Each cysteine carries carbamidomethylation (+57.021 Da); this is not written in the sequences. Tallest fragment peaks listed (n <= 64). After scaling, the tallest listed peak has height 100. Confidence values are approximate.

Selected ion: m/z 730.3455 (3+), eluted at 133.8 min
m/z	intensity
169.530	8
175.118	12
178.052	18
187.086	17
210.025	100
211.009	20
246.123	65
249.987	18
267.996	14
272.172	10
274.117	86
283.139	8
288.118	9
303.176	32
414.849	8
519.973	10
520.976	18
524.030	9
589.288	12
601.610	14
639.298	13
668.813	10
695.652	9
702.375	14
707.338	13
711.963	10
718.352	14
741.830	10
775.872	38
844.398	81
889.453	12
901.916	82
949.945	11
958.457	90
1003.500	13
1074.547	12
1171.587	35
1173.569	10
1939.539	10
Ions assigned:
- y1 +R, 175.118
- y2 +Q, 303.176
- y5 +FQE, 707.338
- y11(2+), 668.813
- y12(2+) +V, 718.352
- y13(2+) +D, 775.872
- y14(2+) +H, 844.398
- y15(2+) +D, 901.916
- y15(3+), 601.610
- y16(2+) +L, 958.457
- b2 +SW, 274.117
- b5 +LDH, 639.298
- b13(2+), 741.830
- y16-NH3(2+), 949.945
- a2, 246.123
Candidate: SWLDHDVARMEAAFQEQR 0.99
PTMs: none; Chemical formula: C94H141N29O30S; Mass error: +1.2 ppm

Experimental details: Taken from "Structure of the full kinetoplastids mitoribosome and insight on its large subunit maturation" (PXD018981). Species listed for the study: Leishmania tarentolae and Trypanosoma cruzi cruzi. Digestion was done with trypsin. Instrument of acquisition: Q Exactive.